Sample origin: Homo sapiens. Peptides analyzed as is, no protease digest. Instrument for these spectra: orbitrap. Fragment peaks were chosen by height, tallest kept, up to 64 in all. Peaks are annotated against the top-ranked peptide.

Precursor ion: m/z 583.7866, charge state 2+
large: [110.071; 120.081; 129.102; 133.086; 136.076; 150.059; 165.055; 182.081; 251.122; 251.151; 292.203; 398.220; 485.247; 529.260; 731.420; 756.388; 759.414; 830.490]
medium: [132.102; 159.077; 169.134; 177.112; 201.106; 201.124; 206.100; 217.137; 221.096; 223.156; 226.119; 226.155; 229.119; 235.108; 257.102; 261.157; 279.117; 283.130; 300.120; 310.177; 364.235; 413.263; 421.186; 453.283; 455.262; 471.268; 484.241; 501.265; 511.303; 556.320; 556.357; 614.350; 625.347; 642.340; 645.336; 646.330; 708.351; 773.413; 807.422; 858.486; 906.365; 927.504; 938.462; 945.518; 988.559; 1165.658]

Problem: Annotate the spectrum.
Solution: {"182.081": "y1", "283.130": "y2", "279.117": "b2", "529.260": "b4", "642.340": "b5", "756.388": "b6", "484.241": "b8-H2O(2+)", "251.122": "a2", "501.265": "a4", "614.350": "a5", "364.235": "int LHI", "398.220": "int FLH", "511.303": "int FLHI", "110.071": "Imm-H", "120.081": "Imm-F", "136.076": "Imm-Y"}

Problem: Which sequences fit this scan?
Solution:
1) MFLHINQTY [99%]

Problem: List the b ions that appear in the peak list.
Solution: b2, b4, b5 and b6.

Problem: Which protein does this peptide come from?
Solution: TBC1 domain family member 8B (TBC1D8B, Q0IIM8), residues 233 to 241.

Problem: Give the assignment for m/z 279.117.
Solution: The peak at m/z 279.117 is assigned to b2, which represents the first 2 residues (MF), charge 1+.

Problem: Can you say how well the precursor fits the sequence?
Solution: Compared with the calculated m/z (583.7868), the error amounts to -0.3 ppm.